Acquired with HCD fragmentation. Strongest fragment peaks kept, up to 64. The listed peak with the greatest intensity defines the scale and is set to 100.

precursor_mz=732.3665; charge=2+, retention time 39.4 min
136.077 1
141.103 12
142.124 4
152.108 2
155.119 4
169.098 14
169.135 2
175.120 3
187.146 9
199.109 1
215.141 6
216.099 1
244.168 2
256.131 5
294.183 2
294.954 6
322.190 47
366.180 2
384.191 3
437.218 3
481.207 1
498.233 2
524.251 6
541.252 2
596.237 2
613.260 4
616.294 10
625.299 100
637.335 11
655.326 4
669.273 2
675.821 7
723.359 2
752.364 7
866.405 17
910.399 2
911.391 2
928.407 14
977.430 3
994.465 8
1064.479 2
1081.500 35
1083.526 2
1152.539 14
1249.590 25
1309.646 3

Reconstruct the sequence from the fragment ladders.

The precursor has m/z 732.3665 and charge 2+, which gives a neutral mass of 1462.718 Da.

From a start of water plus a proton (19.018), the y ions read from the C-terminal end:
y1 175.120: +156.102 = R
y2 322.190: +147.070 = F
y3 437.218: +115.028 = D
y4 524.251: +87.033 = S
y5 637.335: +113.084 = L/I
y6 752.364: +115.029 = D
y7 866.405: +114.041 = N
y8 994.465: +128.060 = Q
y9 1081.500: +87.035 = S
y10 1152.539: +71.039 = A
y11 1249.590: +97.051 = P
End of the y ladder to MH+: 214.14 = tentatively L/I + T, order unknown

Reading, N- to C-terminus: <gap 214.14>PASQNDLSDFR (unresolved stretches are given as masses). Each L may be isoleucine.

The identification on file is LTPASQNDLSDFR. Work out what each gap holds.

214.14 = LT (calculated 214.132)
The whole peptide comes to 1462.705 Da, against 1462.718 measured.

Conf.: confident, 99%
Labelled peaks: 141.103 int PA-CO, 169.098 int PA, 175.120 y1, 187.146 a2, 199.109 int TP, 215.141 b2, 216.099 int SQ, 256.131 int PAS, 294.183 b3-H2O, 322.190 y2, 384.191 int PASQ, 437.218 y3, 498.233 int PASQN, 524.251 y4, 541.252 y9^2, 613.260 int PASQND, 616.294 y11-H2O^2, 625.299 y11^2, 637.335 y5, 675.821 y12^2, 723.359 precursor-H2O^2, 752.364 y6, 866.405 y7, 994.465 y8, 1064.479 y9-NH3, 1081.500 y9, 1152.539 y10, 1249.590 y11